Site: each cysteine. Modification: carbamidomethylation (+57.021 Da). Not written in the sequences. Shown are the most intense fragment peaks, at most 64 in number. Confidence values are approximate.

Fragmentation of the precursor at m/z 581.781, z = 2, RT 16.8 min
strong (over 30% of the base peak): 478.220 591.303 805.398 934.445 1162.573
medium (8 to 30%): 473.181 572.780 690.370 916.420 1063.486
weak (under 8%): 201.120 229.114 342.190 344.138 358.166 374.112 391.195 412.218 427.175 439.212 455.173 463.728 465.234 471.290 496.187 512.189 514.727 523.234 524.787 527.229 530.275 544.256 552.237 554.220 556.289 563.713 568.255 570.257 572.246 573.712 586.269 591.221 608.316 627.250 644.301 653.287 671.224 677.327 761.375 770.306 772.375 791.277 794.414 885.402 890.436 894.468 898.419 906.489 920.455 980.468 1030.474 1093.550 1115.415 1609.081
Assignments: 391.195 [y3]; 478.220 [y4]; 591.303 [y5]; 690.370 [y6]; 805.398 [y7]; 934.445 [y8]; 1063.486 [y9]; 229.114 [b2]; 358.166 [b3]; 473.181 [b4]; 572.246 [b5]; 772.375 [b7]; 916.420 [y8-H2O]; 523.234 [y9-H2O++]; 455.173 [b4-H2O]; 201.120 [a2]; 544.256 [a5]; 572.780 [p-H2O++]
Sequence: VEEDVLSTDR (confidence 99%)
PTMs: none | Matched intensity: 72% | Bonds covered: 7 of 9 | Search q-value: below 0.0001 | Protein: S-adenosyl-L-methionine-dependent methyltransferase (PDIGIT_LOCUS8836, A0A9W4XSB4) | Precursor neutral mass: 1161.547 Da

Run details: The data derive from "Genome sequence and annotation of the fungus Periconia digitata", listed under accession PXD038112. Sample species: Periconia digitata. Sample conditions: strain: Y3 (CNCM I-4278); material: mycelium. Enzyme used for proteolysis: trypsin. Data acquired on timsTOF Pro.